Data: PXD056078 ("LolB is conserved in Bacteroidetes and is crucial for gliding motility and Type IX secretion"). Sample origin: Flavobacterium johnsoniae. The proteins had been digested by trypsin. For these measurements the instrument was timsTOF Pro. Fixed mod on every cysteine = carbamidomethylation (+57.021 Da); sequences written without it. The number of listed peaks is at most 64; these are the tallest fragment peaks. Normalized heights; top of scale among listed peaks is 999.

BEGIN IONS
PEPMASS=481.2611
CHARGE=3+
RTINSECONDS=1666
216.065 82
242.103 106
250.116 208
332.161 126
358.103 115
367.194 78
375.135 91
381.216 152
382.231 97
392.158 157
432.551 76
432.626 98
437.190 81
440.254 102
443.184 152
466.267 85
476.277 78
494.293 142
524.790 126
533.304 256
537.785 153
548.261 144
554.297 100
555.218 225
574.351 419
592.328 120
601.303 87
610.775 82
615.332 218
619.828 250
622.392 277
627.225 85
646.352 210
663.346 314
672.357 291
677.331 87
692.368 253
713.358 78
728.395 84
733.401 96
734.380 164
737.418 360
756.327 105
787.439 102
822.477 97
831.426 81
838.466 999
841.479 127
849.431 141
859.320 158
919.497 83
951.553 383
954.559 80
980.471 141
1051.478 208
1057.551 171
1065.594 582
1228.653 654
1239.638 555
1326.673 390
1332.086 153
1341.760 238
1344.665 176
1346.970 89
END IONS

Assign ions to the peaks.
y3 381.216
y4 494.293
y5 622.392
y6 737.418
y7 838.466
y8 951.553
y8++ 476.277
y9 1065.594
y9++ 533.304
y10 1228.653
y9-NH3++ 524.790
y11-NH3++ 663.346
internal NYN 392.158

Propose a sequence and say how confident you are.
#1 VNYNITDKIYAK - 99%

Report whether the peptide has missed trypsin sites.
1 left uncut: after K8.

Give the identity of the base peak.
The peak at m/z 838.466 belongs to y7, i.e. the last 7 residues (TDKIYAK), charge 1+.

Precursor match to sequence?
The calculated m/z comes out at 481.2610, for an error of +0.1 ppm.